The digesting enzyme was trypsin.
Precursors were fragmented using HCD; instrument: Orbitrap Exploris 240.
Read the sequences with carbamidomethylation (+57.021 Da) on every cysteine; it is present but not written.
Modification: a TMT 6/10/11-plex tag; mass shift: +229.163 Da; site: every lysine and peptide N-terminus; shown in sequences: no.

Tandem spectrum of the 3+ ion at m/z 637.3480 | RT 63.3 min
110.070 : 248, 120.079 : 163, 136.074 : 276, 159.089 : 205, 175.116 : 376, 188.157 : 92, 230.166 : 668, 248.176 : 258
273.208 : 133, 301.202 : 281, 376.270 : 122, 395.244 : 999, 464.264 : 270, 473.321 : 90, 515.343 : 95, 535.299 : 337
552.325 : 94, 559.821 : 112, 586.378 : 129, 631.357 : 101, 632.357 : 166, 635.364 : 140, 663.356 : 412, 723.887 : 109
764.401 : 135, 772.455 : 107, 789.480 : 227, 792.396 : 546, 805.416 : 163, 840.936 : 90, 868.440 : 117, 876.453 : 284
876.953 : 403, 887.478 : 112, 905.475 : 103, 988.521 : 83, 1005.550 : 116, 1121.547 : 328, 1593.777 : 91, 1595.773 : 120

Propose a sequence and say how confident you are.
AYAQQ[Deamidated]LTDWAKR
Posterior probability: 0.99

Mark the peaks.
136.074 (immonium Y), 159.089 (immonium W), 175.116 (y(1)), 230.166 (cleaved tag), 273.208 (a(1)), 301.202 (b(1)), 395.244 (y(4)++), 464.264 (b(2)), 515.343 (y(2)-NH3), 535.299 (b(3)), 559.821 (y(7)++), 586.378 (y(3)-NH3), 635.364 (a(4)), 663.356 (b(4)), 723.887 (y(10)++), 764.401 (a(5)), 772.455 (y(4)-NH3), 789.480 (y(4)), 792.396 (b(5)), 805.416 (y(11)++), 905.475 (b(6)), 988.521 (b(7)-H2O), 1005.550 (y(6)), 1121.547 (b(8))

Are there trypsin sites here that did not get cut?
No cut occurred after K11, so the count is 1.

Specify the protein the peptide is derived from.
Protein kinase C and casein kinase substrate in neurons protein 1 (Pacsin1, Q61644), residues 52 to 63.

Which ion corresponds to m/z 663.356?
m/z 663.356 corresponds to b(4), i.e. the first 4 residues (AYAQ), charge 1+.

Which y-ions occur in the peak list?
y1, y4, y6, y7, y10 and y11.